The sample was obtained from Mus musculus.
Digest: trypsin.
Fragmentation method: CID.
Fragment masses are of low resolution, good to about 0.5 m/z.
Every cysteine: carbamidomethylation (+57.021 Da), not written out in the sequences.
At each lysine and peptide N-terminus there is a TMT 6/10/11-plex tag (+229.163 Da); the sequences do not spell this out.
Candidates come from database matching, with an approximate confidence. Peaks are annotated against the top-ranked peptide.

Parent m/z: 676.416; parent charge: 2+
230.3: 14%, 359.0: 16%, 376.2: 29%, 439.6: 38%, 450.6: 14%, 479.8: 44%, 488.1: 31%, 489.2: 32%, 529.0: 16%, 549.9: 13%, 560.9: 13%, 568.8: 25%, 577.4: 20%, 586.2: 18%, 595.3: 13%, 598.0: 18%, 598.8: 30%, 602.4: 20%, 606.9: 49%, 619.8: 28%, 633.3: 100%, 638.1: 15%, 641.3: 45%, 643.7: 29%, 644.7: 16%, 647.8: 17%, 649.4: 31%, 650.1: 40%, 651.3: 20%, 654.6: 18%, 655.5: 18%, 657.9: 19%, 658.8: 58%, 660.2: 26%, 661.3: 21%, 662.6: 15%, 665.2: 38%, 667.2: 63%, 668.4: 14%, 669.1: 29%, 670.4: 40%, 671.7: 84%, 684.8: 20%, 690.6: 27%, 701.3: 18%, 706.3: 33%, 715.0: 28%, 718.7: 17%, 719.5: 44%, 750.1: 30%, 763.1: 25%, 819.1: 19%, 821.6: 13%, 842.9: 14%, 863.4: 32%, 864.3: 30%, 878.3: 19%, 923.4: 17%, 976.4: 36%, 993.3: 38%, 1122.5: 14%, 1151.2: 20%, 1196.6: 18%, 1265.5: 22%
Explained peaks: 376.2 -> y(1), 489.2 -> y(2), 602.4 -> y(3), 701.3 -> y(4), 993.3 -> y(6), 359.0 -> b(1), 488.1 -> b(2), 750.1 -> b(4), 863.4 -> b(5), 976.4 -> b(6), 667.2 -> precursor-H2O++
Potential peptides:
- EEYVLLK [95%]
Mods: only the fixed ones
Chemical formula: C58[13C]8H108N10[15N]2O17
Theoretical neutral mass: 1350.8164 Da
Intensity explained: 19%
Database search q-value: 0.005
Taxon: Mus musculus
Neutral mass: 1350.817 Da
Order not shown by the fragments: none